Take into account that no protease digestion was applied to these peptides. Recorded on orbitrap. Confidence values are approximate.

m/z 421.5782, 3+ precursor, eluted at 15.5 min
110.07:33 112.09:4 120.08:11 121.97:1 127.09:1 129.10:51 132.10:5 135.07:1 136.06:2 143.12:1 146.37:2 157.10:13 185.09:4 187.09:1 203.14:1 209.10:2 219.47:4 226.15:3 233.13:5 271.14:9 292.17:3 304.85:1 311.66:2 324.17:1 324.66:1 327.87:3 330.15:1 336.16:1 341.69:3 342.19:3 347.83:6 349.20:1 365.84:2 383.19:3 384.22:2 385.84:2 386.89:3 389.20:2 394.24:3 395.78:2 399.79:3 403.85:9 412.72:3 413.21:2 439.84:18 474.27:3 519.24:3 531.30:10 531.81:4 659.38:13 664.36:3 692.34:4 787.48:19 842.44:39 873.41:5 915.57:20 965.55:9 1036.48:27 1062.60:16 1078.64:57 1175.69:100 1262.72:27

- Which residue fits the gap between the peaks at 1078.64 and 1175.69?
  The gap is 97.05, which matches proline (P), residue mass 97.05.

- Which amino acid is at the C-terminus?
  It is leucine or isoleucine (L/I).

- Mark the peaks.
  132.10 -> y1 +L | 531.30 -> y4 +QRD | 659.38 -> y5 +K | 787.48 -> y6 +K | 394.24 -> y6²⁺ | 915.57 -> y7 +K | 1078.64 -> y8 +Y | 1175.69 -> y9 +P | 185.09 -> b2 +SP | 330.15 -> b3-H2O | 157.10 -> a2 | 1262.72 -> precursor | 292.17 -> YK internal | 112.09 -> imm R-NH3

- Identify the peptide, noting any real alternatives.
    SPYKKKQRDL, probability 0.99